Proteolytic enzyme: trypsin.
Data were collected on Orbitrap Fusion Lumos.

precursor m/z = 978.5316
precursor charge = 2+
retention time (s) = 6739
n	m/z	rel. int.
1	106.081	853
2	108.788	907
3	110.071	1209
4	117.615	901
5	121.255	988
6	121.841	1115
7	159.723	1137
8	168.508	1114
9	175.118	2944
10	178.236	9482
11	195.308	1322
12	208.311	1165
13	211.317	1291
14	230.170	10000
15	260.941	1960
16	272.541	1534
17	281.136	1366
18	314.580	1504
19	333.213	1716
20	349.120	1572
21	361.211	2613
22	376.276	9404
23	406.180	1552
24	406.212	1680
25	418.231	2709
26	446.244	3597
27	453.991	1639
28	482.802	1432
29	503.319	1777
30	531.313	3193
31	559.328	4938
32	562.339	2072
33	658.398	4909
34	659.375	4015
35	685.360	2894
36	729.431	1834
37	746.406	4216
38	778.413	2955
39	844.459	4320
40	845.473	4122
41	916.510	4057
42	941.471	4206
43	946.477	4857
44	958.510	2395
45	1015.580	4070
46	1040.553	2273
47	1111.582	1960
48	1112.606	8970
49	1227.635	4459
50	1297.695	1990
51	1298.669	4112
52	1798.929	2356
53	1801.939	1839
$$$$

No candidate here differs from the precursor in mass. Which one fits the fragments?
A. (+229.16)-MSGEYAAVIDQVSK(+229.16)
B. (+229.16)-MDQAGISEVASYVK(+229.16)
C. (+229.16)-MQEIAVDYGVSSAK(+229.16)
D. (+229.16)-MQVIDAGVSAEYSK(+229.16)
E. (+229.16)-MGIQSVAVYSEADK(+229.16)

It is E, (+229.16)-MGIQSVAVYSEADK(+229.16).

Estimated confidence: very high, 99%
Peaks accounted for: 376.28 -> y1 | 562.34 -> y3 | 778.41 -> y5 | 941.47 -> y6 | 1040.55 -> y7 | 1111.58 -> y8 | 361.21 -> b1 | 418.23 -> b2 | 531.31 -> b3 | 659.38 -> b4 | 746.41 -> b5 | 845.47 -> b6 | 916.51 -> b7 | 1015.58 -> b8 | 333.21 -> a1 | 503.32 -> a3 | 230.17 -> intact tag